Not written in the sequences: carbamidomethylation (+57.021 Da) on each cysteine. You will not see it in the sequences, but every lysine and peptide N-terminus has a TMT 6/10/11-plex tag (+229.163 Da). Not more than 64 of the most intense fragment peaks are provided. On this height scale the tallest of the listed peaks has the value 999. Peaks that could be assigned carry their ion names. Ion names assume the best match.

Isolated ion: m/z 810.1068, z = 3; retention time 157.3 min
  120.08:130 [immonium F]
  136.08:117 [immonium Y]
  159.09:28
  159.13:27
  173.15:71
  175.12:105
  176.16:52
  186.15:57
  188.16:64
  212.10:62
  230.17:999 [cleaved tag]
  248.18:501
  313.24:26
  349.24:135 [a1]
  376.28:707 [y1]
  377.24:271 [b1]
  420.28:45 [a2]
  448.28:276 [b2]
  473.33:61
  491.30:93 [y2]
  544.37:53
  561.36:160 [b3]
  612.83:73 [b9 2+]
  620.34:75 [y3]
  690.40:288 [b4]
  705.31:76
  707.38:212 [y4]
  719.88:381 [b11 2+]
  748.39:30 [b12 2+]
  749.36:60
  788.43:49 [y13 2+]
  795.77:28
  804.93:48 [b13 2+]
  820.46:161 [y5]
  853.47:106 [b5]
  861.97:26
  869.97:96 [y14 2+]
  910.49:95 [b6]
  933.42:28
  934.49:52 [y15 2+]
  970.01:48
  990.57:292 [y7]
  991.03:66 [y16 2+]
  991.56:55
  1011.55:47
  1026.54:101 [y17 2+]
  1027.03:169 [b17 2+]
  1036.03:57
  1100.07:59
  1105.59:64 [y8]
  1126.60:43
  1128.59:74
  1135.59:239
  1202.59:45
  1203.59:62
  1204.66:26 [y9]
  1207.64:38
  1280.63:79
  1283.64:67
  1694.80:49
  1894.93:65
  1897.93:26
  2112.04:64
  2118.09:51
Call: FAIQ(deam)YGTGRVDGILSEDK, probability 0.99
Formula: C103[13C]8H176N24[15N]2O34
Calculated monoisotopic mass: 2427.3051 Da
Mass error: -2.7 ppm
Explained intensity: 68%
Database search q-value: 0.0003
Precursor neutral mass: 2427.299 Da

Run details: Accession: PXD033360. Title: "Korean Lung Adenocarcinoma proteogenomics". Species sampled: Homo sapiens. Sample details: material: lung tissue; clinical group: never-smoker lung adenocarcinoma without EGFR or ALK alteration; extract: tryptic peptides, high-pH reversed-phase fraction, global proteome; fraction: 20. Proteins were subjected to digestion with trypsin. Instrument: Q Exactive (fragmentation by HCD).